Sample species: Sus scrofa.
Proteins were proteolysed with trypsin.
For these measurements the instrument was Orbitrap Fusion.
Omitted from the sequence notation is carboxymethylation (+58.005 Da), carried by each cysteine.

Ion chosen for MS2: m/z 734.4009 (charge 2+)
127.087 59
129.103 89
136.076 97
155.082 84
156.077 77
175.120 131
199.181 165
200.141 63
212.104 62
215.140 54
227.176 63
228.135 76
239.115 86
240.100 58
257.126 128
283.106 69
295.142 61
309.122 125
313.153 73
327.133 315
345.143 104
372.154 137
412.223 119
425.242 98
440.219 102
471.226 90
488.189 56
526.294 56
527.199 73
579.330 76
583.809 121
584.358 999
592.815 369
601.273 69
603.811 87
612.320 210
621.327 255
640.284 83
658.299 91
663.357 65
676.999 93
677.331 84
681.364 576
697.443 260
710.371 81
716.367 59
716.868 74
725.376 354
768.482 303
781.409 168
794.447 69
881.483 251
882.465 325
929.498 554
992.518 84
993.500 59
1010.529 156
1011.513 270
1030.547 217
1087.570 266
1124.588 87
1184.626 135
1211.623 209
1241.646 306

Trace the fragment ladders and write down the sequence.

The precursor has m/z 734.4009 and charge 2+, which gives a neutral mass of 1466.787 Da.

The y series is read from the C-terminus and starts from water plus a proton (19.018):
y1 175.120: +156.102 = R
y ion 584.358: +409.238 = an unresolved gap
y ion 697.443: +113.085 = L/I
y ion 768.482: +71.039 = A
y ion 929.498: +161.016 = C(+58.01)
y ion 1030.547: +101.049 = T
y ion 1087.570: +57.023 = G
y ion 1184.626: +97.056 = P
y ion 1241.646: +57.020 = G
Gap between the last y ion and the whole peptide (MH+): 226.15 = tentatively L/I + L/I

Reading, N- to C-terminus: (226.15 Da)GPGTCAL(409.238 Da)R (unresolved stretches are given as masses). Any L could be I.

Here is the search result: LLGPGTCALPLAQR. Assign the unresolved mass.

226.15 Da is LL, whose residues add up to 226.168.
409.238 Da is PLAQ, whose residues add up to 409.233.
Calculated mass 1466.792 Da; observed 1466.787 Da.

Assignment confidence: 0.99
Ions assigned:
int(GP-CO) 127.087
int(GP) 155.082
y1+ 175.120
a2+ 199.181
int(GPG) 212.104
b2+ 227.176
int(GPGT) 313.153
int(PGTCA) 488.189
y11-H2O++ 583.809
y5+ 584.358
y11++ 592.815
int(PGTCAL) 601.273
y12-H2O++ 612.320
y12++ 621.327
y6+ 697.443
y7+ 768.482
y8+ 929.498
y9+ 1030.547
y10+ 1087.570
y11+ 1184.626
y12+ 1241.646
Apparently also in the isolation window: QQSLETAMSFVAR, charge 2, m/z 734.37; its peaks: b2+ 257.126, y5+ 579.330, y6+ 710.371, y7+ 781.409, y8+ 882.465, y10+ 1124.588, y11+ 1211.623